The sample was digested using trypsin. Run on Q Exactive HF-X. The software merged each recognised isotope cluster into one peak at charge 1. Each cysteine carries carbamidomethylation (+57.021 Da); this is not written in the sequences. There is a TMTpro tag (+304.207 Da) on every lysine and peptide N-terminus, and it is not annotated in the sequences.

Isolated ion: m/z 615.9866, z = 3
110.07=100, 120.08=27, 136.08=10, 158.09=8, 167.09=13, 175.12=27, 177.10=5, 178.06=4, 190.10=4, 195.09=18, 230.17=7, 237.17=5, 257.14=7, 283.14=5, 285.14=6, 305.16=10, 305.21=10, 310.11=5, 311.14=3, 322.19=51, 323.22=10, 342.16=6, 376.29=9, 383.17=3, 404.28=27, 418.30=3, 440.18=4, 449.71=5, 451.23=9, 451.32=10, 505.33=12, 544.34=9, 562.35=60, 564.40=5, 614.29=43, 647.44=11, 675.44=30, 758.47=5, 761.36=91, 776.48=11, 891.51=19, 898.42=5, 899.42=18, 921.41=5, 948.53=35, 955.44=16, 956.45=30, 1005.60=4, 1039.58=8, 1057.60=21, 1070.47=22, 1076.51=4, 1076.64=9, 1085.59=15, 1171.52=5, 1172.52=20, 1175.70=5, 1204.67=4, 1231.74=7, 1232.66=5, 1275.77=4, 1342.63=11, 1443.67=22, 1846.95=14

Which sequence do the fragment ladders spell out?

With m/z 615.9866 and charge 3+, the precursor has a neutral mass of 1844.938 Da.

y ladder from the C-terminus, baseline water + proton = 19.018:
y1 175.12: +156.10 = R
y2 322.19: +147.07 = F
y3 451.23: +129.04 = E
y4 614.29: +163.06 = Y
y5 761.36: +147.07 = F
y6 898.42: +137.06 = H
y7 955.44: +57.02 = G
y8 1070.47: +115.03 = D
y9 1171.52: +101.05 = T
Intact peptide (MH+) less the final y ion: 674.43 = an unassigned stretch

Reading the b ions from the N-terminus, with a proton (1.007) as the start:
b1 404.28: +403.27 = V with the terminal +304.21
b2 505.33: +101.05 = T
b3 562.35: +57.02 = G
b4 675.44: +113.09 = L/I
b5 776.48: +101.04 = T
b6 891.51: +115.03 = D
b7 948.53: +57.02 = G
b8 1085.59: +137.06 = H
b9 1232.66: +147.07 = F

Peptide matched to the spectrum: VTGLTDGHFYEFR, computed mass 1844.938 Da. These steps cannot tell L from I.

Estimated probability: 99%
Peaks accounted for:
- immonium H, 110.07
- immonium F, 120.08
- immonium Y, 136.08
- y1-NH3, 158.09
- int(GH-CO), 167.09
- y1, 175.12
- int(GH), 195.09
- int(HF-CO), 257.14
- int(FY-CO), 283.14
- int(HF), 285.14
- y2-NH3, 305.16
- intact tag, 305.21
- int(DGH), 310.11
- int(FY), 311.14
- y2, 322.19
- int(GHF), 342.16
- a1, 376.29
- b1, 404.28
- int(FYE), 440.18
- y6²⁺, 449.71
- y3, 451.23
- b2, 505.33
- b3-H2O, 544.34
- b3, 562.35
- y4, 614.29
- a4, 647.44
- b4, 675.44
- b5-H2O, 758.47
- y5, 761.36
- b5, 776.48
- b6, 891.51
- y6, 898.42
- b7, 948.53
- y7, 955.44
- a8, 1057.60
- y8, 1070.47
- b8, 1085.59
- y9, 1171.52
- a9, 1204.67
- b9, 1232.66